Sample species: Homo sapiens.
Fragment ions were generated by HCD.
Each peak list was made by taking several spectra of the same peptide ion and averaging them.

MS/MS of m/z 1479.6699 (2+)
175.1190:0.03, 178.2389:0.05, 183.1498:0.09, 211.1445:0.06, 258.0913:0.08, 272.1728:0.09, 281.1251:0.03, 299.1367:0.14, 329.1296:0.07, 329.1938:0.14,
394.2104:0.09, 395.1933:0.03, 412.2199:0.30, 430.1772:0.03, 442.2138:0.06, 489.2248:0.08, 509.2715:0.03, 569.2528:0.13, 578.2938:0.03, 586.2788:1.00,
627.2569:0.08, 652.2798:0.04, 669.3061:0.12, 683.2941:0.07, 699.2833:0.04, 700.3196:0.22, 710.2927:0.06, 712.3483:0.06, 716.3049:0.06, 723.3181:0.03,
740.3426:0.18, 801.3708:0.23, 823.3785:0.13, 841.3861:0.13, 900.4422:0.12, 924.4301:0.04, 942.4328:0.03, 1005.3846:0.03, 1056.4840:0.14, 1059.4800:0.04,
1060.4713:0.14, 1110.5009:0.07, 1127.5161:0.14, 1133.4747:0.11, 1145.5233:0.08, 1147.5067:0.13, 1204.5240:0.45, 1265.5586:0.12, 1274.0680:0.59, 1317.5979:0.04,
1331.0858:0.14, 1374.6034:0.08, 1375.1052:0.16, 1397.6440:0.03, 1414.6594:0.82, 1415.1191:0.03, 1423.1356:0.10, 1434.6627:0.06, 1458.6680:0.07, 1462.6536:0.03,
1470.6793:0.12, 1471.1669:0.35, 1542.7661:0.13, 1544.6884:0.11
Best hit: LPSNPC[+57.0215]ATTNAC[+57.0215]EKPIGSC[+57.0215]VTNPC[+57.0215]GPR - confident
Modifications: carbamidomethylation on C6, carbamidomethylation on C12, carbamidomethylation on C19 and carbamidomethylation on C24; Formula: C119H196N38O42S4; Bond coverage: 25 of 26; Order not shown by the fragments: C12-E13
Ions assigned: 175.1190 = y1 | 183.1498 = a2 | 211.1445 = b2 | 258.0913 = internal-PC[+57.0215] | 272.1728 = y2 | 281.1251 = internal-PSN-H2O | 299.1367 = internal-PSN | 329.1296 = internal-PC[+57.0215]A | 329.1938 = y3 | 394.2104 = b4-H2O | 395.1933 = b4-NH3 | 412.2199 = b4 | 430.1772 = internal-PC[+57.0215]AT | 489.2248 = y4 | 509.2715 = b5 | 569.2528 = y5-NH3 | 586.2788 = y5 | 627.2569 = internal-PSNPC[+57.0215]A | 652.2798 = b6-NH3 | 669.3061 = b6 | 683.2941 = y6-NH3 | 700.3196 = y6 | 712.3483 = a7 | 723.3181 = b7-NH3 | 740.3426 = b7 | 801.3708 = y7 | 823.3785 = b8-H2O | 841.3861 = b8 | 900.4422 = y8 | 924.4301 = b9-H2O | 942.4328 = b9 | 1056.4840 = b10 | 1059.4800 = y19(2+) | 1060.4713 = y9 | 1110.5009 = b11-NH3 | 1127.5161 = b11 | 1145.5233 = y21(2+) | 1147.5067 = y10 | 1204.5240 = y11 | 1265.5586 = y23-NH3(2+) | 1274.0680 = y23(2+) | 1317.5979 = y12 | 1331.0858 = y24(2+) | 1374.6034 = y25(2+) | 1375.1052 = y25(2+) iso1 | 1397.6440 = y13-NH3 | 1414.6594 = y13 | 1423.1356 = y26(2+) | 1470.6793 = prec-H2O(2+) | 1471.1669 = prec-NH3(2+) | 1542.7661 = y14 | 1544.6884 = b14